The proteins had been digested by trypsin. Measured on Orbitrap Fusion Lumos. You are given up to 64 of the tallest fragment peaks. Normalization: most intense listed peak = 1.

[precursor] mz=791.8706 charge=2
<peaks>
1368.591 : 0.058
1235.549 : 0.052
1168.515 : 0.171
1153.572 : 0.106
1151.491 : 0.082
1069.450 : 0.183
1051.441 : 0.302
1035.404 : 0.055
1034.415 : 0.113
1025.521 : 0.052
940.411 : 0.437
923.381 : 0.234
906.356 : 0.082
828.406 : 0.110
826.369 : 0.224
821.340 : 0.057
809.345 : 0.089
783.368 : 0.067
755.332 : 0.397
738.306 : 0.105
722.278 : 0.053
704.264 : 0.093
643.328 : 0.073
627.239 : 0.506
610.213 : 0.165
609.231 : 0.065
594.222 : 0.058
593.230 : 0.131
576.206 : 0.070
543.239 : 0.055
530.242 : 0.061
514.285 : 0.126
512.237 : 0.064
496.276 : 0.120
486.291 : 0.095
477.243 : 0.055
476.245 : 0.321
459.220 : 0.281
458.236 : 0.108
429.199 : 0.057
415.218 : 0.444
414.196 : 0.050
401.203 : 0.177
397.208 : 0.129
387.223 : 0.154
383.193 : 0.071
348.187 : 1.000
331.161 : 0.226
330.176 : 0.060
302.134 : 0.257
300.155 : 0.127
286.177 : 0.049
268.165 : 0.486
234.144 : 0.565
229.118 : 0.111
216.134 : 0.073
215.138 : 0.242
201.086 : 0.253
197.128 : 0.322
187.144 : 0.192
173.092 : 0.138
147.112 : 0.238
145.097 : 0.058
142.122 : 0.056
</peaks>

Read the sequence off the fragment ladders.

The precursor, m/z 791.8706 with charge state 2+, has neutral mass 1581.727 Da.

We read the y series from the C-terminus, starting from water plus a proton (19.018):
y1 147.112: +128.094 = K
y2 234.144: +87.032 = S
y3 348.187: +114.043 = N
y4 476.245: +128.058 = Q
y5 627.239: +150.994 = C(+47.98)
y6 755.332: +128.093 = K
y7 826.369: +71.037 = A
y8 940.411: +114.042 = N
y9 1069.450: +129.039 = E
y10 1168.515: +99.065 = V
y12 1368.591: +200.076 = a gap that fits A + E (order open)
How far from the last y ion to MH+? 214.14 = a gap that fits L/I + T (order open)

Stepping through the b ions from the N-terminus, beginning from a proton (1.007):
b2 215.138: +214.131 = a gap that fits L/I + T (order open)
b3 286.177: +71.039 = A
b4 415.218: +129.041 = E
b5 514.285: +99.067 = V
b6 643.328: +129.043 = E
b8 828.406: +185.078 = a gap that fits A + N, or G + Q (order open)
b ion 1235.549: +407.143 = an unresolved gap
From the end of the b ladder to the whole peptide (MH+, less water): 329.17 = an unresolved gap

Sequence with mass gaps: <214.131>AEVENAKC[+47.9847]QNSK.

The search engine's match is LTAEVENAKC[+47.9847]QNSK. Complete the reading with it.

214.131: LT, 214.132 by calculation
Peptide mass: 1581.730 Da (calculated).

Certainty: strong
Assignments: 145.10 -> internal TA-CO; 147.11 -> y(1); 173.09 -> internal TA; 187.14 -> a(2); 197.13 -> b(2)-H2O; 201.09 -> internal AE; 215.14 -> b(2); 216.13 -> y(2)-H2O; 229.12 -> internal EV; 234.14 -> y(2); 268.17 -> b(3)-H2O; 286.18 -> b(3); 300.16 -> internal AEV; 302.13 -> internal TAE; 330.18 -> y(3)-H2O; 331.16 -> y(3)-NH3; 348.19 -> y(3); 387.22 -> a(4); 397.21 -> b(4)-H2O; 401.20 -> internal TAEV; 414.20 -> internal VENA; 415.22 -> b(4); 429.20 -> internal AEVE; 458.24 -> y(4)-H2O; 459.22 -> y(4)-NH3; 476.25 -> y(4); 486.29 -> a(5); 496.28 -> b(5)-H2O; 514.29 -> b(5); 609.23 -> y(5)-H2O; 610.21 -> y(5)-NH3; 627.24 -> y(5); 643.33 -> b(6); 738.31 -> y(6)-NH3; 755.33 -> y(6); 809.35 -> y(7)-NH3; 826.37 -> y(7); 828.41 -> b(8); 923.38 -> y(8)-NH3; 940.41 -> y(8); 1051.44 -> y(9)-H2O; 1069.45 -> y(9); 1151.49 -> y(10)-NH3; 1168.52 -> y(10); 1235.55 -> b(11); 1368.59 -> y(12)